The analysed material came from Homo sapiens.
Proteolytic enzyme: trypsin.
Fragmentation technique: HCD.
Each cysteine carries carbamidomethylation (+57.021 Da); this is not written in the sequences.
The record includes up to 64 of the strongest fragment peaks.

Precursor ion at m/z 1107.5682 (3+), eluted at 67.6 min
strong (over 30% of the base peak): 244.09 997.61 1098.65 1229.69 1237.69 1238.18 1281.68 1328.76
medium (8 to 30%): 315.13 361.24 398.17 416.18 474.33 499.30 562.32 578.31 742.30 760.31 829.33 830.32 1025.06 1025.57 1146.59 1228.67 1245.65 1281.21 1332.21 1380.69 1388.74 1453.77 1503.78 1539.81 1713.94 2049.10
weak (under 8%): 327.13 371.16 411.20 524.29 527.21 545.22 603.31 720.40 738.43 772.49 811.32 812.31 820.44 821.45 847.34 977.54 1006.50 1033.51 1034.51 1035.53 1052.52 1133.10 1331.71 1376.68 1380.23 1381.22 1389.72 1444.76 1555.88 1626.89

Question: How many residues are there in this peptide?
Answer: Number of residues: 31.

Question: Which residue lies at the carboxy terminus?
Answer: That is lysine (K).

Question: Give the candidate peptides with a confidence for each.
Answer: DQATENTSPLNTPHTSANLVMTPQGQLLTLK, confident, 99%

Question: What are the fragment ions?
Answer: 244.09 (b2), 315.13 (b3), 361.24 (y3), 398.17 (b4-H2O), 411.20 (internal PQGQ), 416.18 (b4), 474.33 (y4), 499.30 (y9++), 527.21 (b5-H2O), 545.22 (b5), 742.30 (b7-H2O), 760.31 (b7), 772.49 (y7), 829.33 (b8-H2O), 830.32 (b8-NH3), 847.34 (b8), 997.61 (y9), 1025.06 (y19++), 1025.57 (y19++ isotope), 1098.65 (y10), 1228.67 (y23-H2O++), 1229.69 (y11), 1328.76 (y12), 1331.71 (y25++), 1332.21 (y25++ isotope), 1380.23 (y26-NH3++), 1388.74 (y26++), 1444.76 (y27-NH3++), 1503.78 (y28++), 1555.88 (y14), 1713.94 (y16), 2049.10 (y19)

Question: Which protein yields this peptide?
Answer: MAX gene-associated protein (MGA, Q8IWI9), residues 2578 to 2608.

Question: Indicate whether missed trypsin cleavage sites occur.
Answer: Missed sites: 0.